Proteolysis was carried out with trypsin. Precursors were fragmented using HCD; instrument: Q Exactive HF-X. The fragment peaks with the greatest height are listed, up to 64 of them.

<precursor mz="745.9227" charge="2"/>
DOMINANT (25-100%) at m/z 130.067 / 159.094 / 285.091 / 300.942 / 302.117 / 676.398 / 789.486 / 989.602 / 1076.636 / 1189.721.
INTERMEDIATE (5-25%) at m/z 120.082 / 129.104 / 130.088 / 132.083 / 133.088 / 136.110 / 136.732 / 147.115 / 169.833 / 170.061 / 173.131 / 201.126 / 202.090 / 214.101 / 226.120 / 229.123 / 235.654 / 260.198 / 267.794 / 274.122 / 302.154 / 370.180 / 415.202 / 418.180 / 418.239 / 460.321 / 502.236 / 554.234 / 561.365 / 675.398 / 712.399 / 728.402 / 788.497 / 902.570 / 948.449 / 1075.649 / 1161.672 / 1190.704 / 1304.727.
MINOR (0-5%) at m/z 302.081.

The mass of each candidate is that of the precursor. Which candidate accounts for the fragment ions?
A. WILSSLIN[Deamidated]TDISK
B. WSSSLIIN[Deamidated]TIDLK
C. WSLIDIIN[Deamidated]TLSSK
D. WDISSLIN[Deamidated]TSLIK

Option D: WDISSLIN[Deamidated]TSLIK. Matched b and y ion counts: 2 for A, 4 for B, 4 for C and 13 for D.

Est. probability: 99%
Fragment annotation: y1 = 147.115; y2 = 260.198; y4 = 460.321; y5 = 561.365; y6 = 676.398; y7 = 789.486; y8 = 902.570; y9 = 989.602; y10 = 1076.636; y11 = 1189.721; b2 = 302.117; b3 = 415.202; b4 = 502.236; y1-H2O = 129.104; y1-NH3 = 130.088; a2 = 274.122; internal IS-CO = 173.131; internal IS = 201.126; internal DI = 229.123; imm W = 159.094